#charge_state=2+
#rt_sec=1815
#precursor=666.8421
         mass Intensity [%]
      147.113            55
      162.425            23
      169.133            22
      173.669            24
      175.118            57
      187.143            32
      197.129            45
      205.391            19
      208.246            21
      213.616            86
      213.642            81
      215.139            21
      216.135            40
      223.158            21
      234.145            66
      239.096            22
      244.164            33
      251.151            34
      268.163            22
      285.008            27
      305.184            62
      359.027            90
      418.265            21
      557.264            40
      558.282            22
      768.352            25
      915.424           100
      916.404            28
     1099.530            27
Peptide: RDGIDAASEIASK
P(correct): 0.90
PTMs: none
Elemental formula: C54H93N17O22
Calculated monoisotopic mass: 1331.6681 Da
Backbone bonds with an ion: 5 of 12
Protein match: Transcriptional regulatory protein PdtaR (pdtaR, P9WGM3)
Protein positions: 71-83
Taxon: Mycobacterium tuberculosis
Measured neutral mass: 1331.670 Da
What each peak is: 147.113 = y1 +K, 234.145 = y2 +S, 305.184 = y3 +A, 418.265 = y4 +I, 557.264 = b5, 915.424 = b9, 1099.530 = b11 +IA, 216.135 = y2-18, 768.352 = b8-18

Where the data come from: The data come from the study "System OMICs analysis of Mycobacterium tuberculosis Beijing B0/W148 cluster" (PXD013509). The sample was prepared from Mycobacterium tuberculosis. Recorded for this sample: material: cells; medium: Middlebrook 7H9 with OADC; extract: whole-cell lysate, in-gel trypsin digest. The digesting enzyme was trypsin. Recorded on Q Exactive.